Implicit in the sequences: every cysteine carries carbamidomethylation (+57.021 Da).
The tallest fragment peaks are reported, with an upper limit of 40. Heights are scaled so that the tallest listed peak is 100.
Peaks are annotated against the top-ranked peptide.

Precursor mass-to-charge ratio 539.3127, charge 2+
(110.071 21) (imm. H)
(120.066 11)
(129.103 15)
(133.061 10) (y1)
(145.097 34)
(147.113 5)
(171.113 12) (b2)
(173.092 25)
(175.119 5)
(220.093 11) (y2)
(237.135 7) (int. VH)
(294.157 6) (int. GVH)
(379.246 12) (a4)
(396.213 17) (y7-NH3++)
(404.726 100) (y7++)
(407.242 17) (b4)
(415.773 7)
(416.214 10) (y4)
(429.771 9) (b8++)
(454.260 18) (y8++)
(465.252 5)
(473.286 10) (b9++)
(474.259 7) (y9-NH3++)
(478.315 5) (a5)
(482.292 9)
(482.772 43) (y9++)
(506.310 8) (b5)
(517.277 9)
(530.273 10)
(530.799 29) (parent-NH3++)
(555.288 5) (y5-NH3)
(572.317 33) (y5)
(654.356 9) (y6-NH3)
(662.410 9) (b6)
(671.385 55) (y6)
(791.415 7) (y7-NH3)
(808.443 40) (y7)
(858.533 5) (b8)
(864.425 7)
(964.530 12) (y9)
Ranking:
1) IGVHVRPVSN: 99%
Modified residues: none | Chemical formula: C47H80N16O13 | Precursor mass error: +1.6 ppm | Bonds covered: 8 of 9 | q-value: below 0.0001 | Source protein: PYK10-binding protein 2 (PBP2, O04313) | Species: Arabidopsis thaliana

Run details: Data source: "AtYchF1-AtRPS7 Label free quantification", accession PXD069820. The sample is from Arabidopsis thaliana. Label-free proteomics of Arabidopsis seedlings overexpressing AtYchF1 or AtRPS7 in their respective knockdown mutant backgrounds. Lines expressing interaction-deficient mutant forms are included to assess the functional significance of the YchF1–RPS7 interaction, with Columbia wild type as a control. The sample: material: whole seedlings; time: 11 days old. Digestion was done with trypsin. Fragmentation by HCD; spectra measured on Orbitrap Fusion Lumos.